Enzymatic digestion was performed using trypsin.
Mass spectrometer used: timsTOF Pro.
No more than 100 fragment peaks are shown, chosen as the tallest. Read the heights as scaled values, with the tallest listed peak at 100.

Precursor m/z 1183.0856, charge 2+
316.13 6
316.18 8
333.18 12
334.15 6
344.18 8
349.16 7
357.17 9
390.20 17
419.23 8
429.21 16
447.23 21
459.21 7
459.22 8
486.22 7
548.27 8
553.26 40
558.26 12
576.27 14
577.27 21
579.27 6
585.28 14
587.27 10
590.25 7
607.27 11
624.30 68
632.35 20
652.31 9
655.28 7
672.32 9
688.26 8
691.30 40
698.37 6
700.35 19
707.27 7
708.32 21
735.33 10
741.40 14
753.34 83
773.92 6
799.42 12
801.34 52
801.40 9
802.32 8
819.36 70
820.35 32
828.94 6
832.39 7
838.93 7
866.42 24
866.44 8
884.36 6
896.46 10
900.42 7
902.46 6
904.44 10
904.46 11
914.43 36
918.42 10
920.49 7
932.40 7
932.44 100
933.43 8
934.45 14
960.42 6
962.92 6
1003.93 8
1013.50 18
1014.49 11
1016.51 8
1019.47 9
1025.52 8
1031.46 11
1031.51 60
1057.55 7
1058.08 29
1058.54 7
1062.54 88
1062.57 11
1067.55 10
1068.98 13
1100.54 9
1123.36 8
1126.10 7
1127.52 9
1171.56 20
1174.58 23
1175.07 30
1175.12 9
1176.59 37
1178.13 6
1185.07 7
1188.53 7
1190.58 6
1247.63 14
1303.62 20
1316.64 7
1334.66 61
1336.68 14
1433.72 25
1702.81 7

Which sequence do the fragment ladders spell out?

Converting the precursor at m/z 1183.0856 (2+) to neutral mass gives 2364.157 Da.

The y series goes from the C-terminus, and its starting value is water plus a proton (19.018):
y 333.18: +314.16 = a gap that may be K + W (this step gives no order)
y 390.20: +57.02 = G
y 553.26: +163.06 = Y
y 624.30: +71.04 = A
y 753.34: +129.04 = E
y 866.42: +113.08 = L/I
y 1062.54: +196.12 = a gap that may be P + V (this step gives no order)
y 1176.59: +114.05 = N
y 1247.63: +71.04 = A
y 1334.66: +87.03 = S
y 1433.72: +99.06 = V
Delta mass, final y ion to intact peptide (MH+): 931.44 = a gap (residues unknown)

Reading the b ions from the N-terminus, with a proton (1.007) as the start:
b 334.15: +333.14 = a gap that may be F + W (this step gives no order)
b 447.23: +113.08 = L/I
b 576.27: +129.04 = E
b 691.30: +115.03 = D
b 819.36: +128.06 = Q
b 932.44: +113.08 = L/I
b 1031.51: +99.07 = V
b 1303.62: +272.11 = a gap (residues unknown)

Putting the steps together: [333.14 Da]LEDQLVSAN[196.12 Da]LEAYG[314.16 Da]. This is not a full sequence. Read L as L or I.

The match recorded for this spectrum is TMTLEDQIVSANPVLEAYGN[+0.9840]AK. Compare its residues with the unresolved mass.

TMT weighs 333.136, for the gap of 333.14.
PV weighs 196.121, for the gap of 196.12.
N[+0.9840]AK weighs 314.159, for the gap of 314.16.
Total: 2364.152 Da calculated, 2364.157 Da from the precursor.

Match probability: 90%
Peaks accounted for: [(932.44, "b8"), (1062.54, "y10"), (753.34, "y7"), (819.36, "b7"), (624.30, "y6"), (1334.66, "y13"), (1031.51, "b9"), (801.34, "b7-H2O"), (691.30, "b6"), (553.26, "y5"), (1176.59, "y11"), (914.43, "b8-H2O"), (1433.72, "y14"), (866.42, "y8"), (1174.58, "prec-NH3 2+"), (447.23, "b4"), (1303.62, "b12"), (1171.56, "b11-H2O"), (1013.50, "b9-H2O"), (390.20, "y4"), (429.21, "b4-H2O"), (1247.63, "y12"), (576.27, "b5"), (333.18, "y3"), (558.26, "b5-H2O"), (1014.49, "b9-NH3"), (607.27, "y6-NH3"), (735.33, "y7-H2O"), (1100.54, "b10-H2O"), (802.32, "b7-NH3"), (344.18, "int. TLE"), (1016.51, "y19 2+"), (1058.54, "y20-NH3 2+"), (486.22, "int. LEDQ"), (459.21, "int. TLED"), (1316.64, "y13-H2O"), (334.15, "b3"), (828.94, "y16-H2O 2+"), (773.92, "y15 2+"), (316.13, "b3-H2O")]